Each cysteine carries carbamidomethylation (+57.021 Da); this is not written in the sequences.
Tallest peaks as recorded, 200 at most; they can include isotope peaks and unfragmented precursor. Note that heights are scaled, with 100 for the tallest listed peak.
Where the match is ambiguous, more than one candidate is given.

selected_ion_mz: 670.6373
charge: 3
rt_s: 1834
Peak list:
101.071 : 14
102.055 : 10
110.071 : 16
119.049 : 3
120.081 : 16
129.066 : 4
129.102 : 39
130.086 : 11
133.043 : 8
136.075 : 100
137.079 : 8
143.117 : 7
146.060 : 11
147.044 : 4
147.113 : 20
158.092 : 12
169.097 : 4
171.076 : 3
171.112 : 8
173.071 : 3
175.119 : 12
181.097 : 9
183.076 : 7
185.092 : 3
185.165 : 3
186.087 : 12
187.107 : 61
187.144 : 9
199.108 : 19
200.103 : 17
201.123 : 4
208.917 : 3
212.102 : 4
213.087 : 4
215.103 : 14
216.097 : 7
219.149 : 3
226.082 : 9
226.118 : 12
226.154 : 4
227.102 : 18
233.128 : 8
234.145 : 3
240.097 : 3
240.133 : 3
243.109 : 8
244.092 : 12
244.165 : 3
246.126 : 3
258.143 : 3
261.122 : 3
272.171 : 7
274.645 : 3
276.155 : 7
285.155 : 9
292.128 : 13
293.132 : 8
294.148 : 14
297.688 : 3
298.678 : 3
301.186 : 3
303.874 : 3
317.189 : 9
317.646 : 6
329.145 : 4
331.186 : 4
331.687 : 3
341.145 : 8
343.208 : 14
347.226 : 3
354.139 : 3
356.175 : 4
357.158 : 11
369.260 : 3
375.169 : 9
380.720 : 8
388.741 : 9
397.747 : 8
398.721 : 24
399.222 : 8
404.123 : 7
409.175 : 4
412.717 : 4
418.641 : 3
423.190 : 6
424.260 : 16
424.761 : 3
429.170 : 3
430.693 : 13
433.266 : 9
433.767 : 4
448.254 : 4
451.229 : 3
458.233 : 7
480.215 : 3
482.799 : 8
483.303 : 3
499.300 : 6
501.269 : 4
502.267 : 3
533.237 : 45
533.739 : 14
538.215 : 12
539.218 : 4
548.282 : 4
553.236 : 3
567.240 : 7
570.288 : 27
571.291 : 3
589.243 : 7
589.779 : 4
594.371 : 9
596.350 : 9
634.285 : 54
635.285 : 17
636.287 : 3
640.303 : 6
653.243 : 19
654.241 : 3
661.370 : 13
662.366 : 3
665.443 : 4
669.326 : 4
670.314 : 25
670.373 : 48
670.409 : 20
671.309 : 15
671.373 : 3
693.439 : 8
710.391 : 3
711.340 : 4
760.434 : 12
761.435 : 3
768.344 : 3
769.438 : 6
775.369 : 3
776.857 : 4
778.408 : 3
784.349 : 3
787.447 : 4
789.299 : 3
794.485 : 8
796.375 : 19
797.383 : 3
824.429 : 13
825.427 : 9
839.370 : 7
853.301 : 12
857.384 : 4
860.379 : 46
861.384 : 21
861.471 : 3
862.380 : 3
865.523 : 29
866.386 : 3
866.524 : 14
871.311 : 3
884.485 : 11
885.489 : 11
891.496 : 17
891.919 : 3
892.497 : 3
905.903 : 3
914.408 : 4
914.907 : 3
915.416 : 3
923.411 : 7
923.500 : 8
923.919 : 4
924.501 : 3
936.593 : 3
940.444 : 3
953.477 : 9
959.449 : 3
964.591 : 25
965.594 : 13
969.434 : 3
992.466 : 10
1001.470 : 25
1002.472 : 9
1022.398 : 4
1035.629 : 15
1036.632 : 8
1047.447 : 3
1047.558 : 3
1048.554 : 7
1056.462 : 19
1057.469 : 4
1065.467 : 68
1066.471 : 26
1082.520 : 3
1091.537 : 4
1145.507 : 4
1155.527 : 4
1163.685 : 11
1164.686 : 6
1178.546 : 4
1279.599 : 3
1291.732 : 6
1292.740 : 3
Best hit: DVNECLTIPEACKGEM[Oxidation]K (confidence 99%)
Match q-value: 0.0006
Measured neutral mass: 2008.890 Da
Assigned peaks: 1065.467 [y9], 187.107 [a2], 533.237 [y9 2+], 129.102 [y1-H2O], 1066.471 [y9 M+1], 1001.470 [y9-CH4SO], 147.113 [y1], 294.148 [y2], 215.103 [b2], 533.739 [y9 2+ M+1], 130.086 [y1-NH3], 102.055 [imm. E], 1002.472 [y9-CH4SO M+1], 133.043 [imm. C(cam)], 839.370 [y7], 423.190 [y3], 640.303 [y11 2+], 589.779 [y10 2+], 776.857 [y13 2+], 1178.546 [y10], 329.145 [b3], 1279.599 [y11], 480.215 [y4]

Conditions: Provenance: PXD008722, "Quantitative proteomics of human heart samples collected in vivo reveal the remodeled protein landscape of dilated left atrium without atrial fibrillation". The sample derives from Homo sapiens. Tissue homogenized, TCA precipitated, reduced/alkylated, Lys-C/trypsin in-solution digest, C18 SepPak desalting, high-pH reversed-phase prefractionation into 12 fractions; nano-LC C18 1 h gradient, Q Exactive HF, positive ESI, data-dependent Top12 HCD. Sample details: material: right atrium biopsy; clinical group: mitral valve regurgitation; fraction: 8. Digestion: trypsin. Fragmentation = HCD.